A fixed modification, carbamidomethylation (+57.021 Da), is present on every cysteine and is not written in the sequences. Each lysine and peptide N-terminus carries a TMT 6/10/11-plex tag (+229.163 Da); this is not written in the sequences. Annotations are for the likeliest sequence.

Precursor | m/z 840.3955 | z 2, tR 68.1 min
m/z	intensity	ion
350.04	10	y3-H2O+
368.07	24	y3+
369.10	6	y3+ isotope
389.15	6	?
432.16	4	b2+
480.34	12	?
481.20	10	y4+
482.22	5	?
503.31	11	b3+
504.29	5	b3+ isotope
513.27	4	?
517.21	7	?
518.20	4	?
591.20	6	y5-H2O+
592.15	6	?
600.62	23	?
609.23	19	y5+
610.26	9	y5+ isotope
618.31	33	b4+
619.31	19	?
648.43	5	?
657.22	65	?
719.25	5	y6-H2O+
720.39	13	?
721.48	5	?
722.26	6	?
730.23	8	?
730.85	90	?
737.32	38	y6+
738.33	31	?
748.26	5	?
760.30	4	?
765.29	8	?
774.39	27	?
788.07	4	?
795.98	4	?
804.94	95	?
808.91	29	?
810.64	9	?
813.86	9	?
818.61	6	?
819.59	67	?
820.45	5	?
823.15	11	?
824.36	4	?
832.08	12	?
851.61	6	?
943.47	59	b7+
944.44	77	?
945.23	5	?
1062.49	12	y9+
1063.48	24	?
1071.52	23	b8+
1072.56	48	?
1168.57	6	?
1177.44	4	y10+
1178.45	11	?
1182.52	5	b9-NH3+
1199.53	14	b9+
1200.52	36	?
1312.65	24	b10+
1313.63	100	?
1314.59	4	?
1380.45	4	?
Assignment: AMADPEVQQIM[Oxidation]SD
P(correct): 99%
Mods: oxidation on M11; Precursor mass error: +1.2 ppm; Bond coverage: 7 of 12; Source protein: Stress-induced-phosphoprotein 1 (STIP1, P31948); Location: 489-501; Observed mass: 1678.776 Da; Order not shown by the fragments: A1-M2, P5-V7, M11-D13

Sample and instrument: The sample was sourced from Homo sapiens. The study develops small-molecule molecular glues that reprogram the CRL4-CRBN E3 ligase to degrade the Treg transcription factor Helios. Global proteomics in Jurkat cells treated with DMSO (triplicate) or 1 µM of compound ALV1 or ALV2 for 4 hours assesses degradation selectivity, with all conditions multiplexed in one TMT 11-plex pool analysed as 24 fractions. Recorded for this sample: run type: fraction series; strain: Jurkat; material: cells; health: T-cell acute lymphoblastic leukemia cell line; time: 4 hours; tmt channels: vehicle (DMSO) x3, ALV1 1 µM, ALV2 1 µM; fraction: 5. Protease: trypsin. Instrument: Orbitrap Fusion Lumos (fragmentation by CID). Fragment tolerance: 0.5 m/z.